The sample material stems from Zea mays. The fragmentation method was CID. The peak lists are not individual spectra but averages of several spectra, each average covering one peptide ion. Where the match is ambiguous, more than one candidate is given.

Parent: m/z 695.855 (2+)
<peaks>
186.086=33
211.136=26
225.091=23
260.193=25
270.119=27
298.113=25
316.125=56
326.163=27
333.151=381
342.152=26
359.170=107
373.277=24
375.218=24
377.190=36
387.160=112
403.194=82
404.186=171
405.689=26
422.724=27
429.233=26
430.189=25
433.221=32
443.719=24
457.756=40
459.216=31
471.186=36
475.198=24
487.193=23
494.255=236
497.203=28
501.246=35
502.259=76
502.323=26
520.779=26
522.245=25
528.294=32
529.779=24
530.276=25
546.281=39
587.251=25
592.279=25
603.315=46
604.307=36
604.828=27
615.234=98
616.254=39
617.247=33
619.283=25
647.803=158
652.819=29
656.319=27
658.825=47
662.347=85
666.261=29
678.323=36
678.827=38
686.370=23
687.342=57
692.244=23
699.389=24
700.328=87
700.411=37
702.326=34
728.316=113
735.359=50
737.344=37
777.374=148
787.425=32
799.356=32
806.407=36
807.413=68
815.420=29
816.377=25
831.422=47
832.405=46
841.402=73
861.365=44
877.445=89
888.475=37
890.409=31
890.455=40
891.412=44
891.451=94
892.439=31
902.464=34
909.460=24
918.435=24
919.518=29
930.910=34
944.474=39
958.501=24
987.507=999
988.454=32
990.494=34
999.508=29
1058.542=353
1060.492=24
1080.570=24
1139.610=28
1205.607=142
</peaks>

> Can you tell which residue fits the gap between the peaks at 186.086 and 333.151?
A difference of 147.065 is observed; it matches phenylalanine (F), residue mass 147.068.

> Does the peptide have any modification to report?
Yes (carbamidomethylation on C8).

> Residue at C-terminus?
K = lysine.

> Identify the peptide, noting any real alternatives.
GQFAPIDC[Carbamidomethyl]EILK (99%)

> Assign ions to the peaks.
186.086 = b2 | 260.193 = y2 | 316.125 = b3-NH3 | 326.163 = internal-PID | 333.151 = b3 | 373.277 = y3 | 387.160 = b4-NH3 | 404.186 = b4 | 494.255 = y8^2 | 501.246 = b5 | 502.323 = y4 | 520.779 = y9-H2O^2 | 529.779 = y9^2 | 530.276 = y9^2 iso1 | 603.315 = y10^2 | 615.234 = internal-PIDC[Carbamidomethyl]E | 658.825 = y11-NH3^2 | 662.347 = y5 | 687.342 = p-NH3^2 | 728.316 = internal-PIDC[Carbamidomethyl]EI | 777.374 = y6 | 890.455 = y7 | 987.507 = y8 | 1058.542 = y9 | 1205.607 = y10